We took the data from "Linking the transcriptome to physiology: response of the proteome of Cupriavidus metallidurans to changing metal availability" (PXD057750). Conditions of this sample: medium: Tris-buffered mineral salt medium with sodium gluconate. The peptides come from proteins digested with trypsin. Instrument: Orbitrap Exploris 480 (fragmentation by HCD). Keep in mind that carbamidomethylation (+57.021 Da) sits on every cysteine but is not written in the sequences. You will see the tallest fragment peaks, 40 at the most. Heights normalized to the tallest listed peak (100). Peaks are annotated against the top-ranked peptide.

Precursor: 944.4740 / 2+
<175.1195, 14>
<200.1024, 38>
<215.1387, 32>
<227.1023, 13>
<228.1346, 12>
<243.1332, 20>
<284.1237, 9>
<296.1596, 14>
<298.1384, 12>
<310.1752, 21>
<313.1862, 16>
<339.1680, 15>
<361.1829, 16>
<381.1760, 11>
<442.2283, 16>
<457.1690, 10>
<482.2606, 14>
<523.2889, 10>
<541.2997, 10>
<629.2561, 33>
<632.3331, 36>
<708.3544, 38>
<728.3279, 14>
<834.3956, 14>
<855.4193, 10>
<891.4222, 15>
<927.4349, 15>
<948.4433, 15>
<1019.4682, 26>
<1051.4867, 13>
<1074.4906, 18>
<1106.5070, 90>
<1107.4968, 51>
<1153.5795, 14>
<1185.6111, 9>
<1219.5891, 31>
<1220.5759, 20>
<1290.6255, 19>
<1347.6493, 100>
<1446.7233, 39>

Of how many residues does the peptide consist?
19 residues long.

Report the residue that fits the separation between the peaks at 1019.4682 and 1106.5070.
The distance between the peaks is 87.0388, which fits the residue mass of serine (S), 87.0320.

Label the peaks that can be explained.
175.1195  y1
361.1829  y3
632.3331  y6
834.3956  y8
948.4433  y9
1019.4682  y10
1106.5070  y11
1219.5891  y12
1290.6255  y13
1347.6493  y14
1446.7233  y15
243.1332  b2
442.2283  b4
541.2997  b5
296.1596  b3-H2O
523.2889  b5-H2O
215.1387  a2
200.1024  int AQ
228.1346  int QV
313.1862  int IAQ

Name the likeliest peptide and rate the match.
EIAQVGAISANSDASIGER, 0.99

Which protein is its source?
Chaperonin GroEL (groEL, Q1LQS4), residues 143 to 161.

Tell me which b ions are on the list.
b2, b4 and b5.